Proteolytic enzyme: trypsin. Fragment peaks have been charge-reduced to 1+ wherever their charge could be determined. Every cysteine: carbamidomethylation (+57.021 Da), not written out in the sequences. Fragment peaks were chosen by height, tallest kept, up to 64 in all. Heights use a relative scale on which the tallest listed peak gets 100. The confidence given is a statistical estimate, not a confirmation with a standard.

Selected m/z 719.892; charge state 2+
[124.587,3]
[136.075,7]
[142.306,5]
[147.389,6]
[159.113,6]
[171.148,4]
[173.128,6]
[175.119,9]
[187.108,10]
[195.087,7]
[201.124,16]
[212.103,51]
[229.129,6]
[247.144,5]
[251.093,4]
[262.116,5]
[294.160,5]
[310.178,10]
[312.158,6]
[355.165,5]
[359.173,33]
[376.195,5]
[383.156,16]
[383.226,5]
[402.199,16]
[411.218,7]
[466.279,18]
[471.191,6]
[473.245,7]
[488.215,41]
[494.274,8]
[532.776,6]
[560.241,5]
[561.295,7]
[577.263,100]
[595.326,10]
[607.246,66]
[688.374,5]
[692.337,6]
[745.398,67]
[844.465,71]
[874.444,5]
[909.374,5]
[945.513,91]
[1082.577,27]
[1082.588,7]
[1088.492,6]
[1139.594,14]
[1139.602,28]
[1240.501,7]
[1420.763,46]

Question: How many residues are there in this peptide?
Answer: 16 residues long.

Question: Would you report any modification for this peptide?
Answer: No reportable modification.

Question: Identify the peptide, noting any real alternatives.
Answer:
1) SLVGHTVGGAAGAVSR: firm

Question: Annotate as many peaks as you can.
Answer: y11 (945.513) | y10 (844.465) | y9 (745.398) | y12 (1082.577) | a5 (466.279) | b2 (201.124) | y13 (1139.594) | b6 (595.326) | y1 (175.119) | b5 (494.274) | y13-H2O++ (561.295) | a2 (173.128) | y8 (688.374)

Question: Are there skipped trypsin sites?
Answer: Zero.

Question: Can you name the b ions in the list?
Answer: b2, b5 and b6.

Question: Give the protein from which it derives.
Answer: Intermembrane lipid transfer protein Vps13 (LOC118268319, A0A9R0EA62, Spodoptera frugiperda), residues 3030 to 3045; number of other genes with the same peptide: 3.

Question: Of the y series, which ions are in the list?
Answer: y1, y8, y9, y10, y11, y12 and y13.